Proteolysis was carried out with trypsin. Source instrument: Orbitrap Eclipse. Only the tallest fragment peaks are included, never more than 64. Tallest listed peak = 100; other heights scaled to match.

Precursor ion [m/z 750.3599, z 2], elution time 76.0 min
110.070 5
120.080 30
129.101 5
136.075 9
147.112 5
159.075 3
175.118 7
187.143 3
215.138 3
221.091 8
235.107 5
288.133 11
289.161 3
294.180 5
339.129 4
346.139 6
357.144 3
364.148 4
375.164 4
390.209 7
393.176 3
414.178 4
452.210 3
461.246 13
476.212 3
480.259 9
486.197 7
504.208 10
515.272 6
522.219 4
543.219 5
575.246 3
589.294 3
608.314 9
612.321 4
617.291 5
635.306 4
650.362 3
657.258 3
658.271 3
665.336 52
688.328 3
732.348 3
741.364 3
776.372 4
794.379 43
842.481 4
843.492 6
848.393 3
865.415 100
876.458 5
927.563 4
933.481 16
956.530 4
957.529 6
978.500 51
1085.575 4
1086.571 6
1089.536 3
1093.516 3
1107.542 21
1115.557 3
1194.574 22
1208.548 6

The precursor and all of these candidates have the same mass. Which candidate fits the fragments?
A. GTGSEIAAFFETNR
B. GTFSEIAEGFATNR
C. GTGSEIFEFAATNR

B fits best. Series b and y, matched ions: 4 for A, 15 for B and 5 for C.

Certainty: almost certain
Assigned peaks: 865.415 is y(8), 665.336 is y(6), 978.500 is y(9), 794.379 is y(7), 120.080 is F immonium, 1194.574 is y(11), 1107.542 is y(10), 461.246 is y(4), 288.133 is b(3)-18, 504.208 is b(5)-18, 608.314 is y(5), 390.209 is y(3), 175.118 is y(1), 346.139 is FSE-18 internal, 235.107 is FS internal, 617.291 is b(6)-18, 364.148 is FSE internal, 375.164 is b(4)-18, 776.372 is y(7)-18, 635.306 is b(6), 522.219 is b(5), 393.176 is b(4), 289.161 is y(2), 1089.536 is y(10)-18, 688.328 is b(7)-18, 848.393 is y(8)-17, 159.075 is b(2)